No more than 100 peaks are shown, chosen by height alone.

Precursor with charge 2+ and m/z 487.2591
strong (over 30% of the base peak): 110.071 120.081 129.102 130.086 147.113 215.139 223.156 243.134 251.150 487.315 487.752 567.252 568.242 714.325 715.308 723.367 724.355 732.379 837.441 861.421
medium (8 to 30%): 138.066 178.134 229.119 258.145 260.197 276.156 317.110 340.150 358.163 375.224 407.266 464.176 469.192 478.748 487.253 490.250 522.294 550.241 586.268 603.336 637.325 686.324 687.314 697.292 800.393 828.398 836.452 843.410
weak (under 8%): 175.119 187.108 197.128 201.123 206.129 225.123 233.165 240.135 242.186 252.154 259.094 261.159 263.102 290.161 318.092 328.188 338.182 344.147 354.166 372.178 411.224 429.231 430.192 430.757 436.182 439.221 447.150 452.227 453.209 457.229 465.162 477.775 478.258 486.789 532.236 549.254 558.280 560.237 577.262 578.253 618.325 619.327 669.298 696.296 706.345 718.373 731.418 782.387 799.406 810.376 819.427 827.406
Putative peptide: HLSNDFLK, 99%
Theoretical neutral mass: 972.5029 Da
Mass error: +0.8 ppm
Bond coverage: 7 of 7
Peak annotations: 110.071 Imm-H, 120.081 Imm-F, 129.102 y1-H2O, 130.086 y1-NH3, 147.113 y1, 201.123 internal LS, 223.156 a2, 233.165 internal FL-CO, 242.186 y2-H2O, 251.150 b2, 252.154 b2 isotope, 260.197 y2, 261.159 internal FL, 263.102 internal DF, 317.110 internal SND, 338.182 b3, 407.266 y3, 430.192 internal LSND, 452.227 b4, 464.176 internal SNDF, 478.258 precursor-H2O++, 478.748 precursor-NH3++, 522.294 y4, 567.252 b5, 618.325 y5-H2O, 686.324 a6, 697.292 b6-NH3, 706.345 y6-NH3, 714.325 b6, 723.367 y6, 799.406 a7, 810.376 b7-NH3, 819.427 y7-NH3, 827.406 b7, 836.452 y7
Further peaks fit a co-eluting peptide: IEELDVEK/2 at m/z 487.76, with 243.134 b2, 276.156 y2, 372.178 b3, 375.224 y3, 490.250 y4, 603.336 y5, 732.379 y6, 828.398 b7, 861.421 y7

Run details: The method of fragmentation was HCD. These are synthetic peptides, not a digest.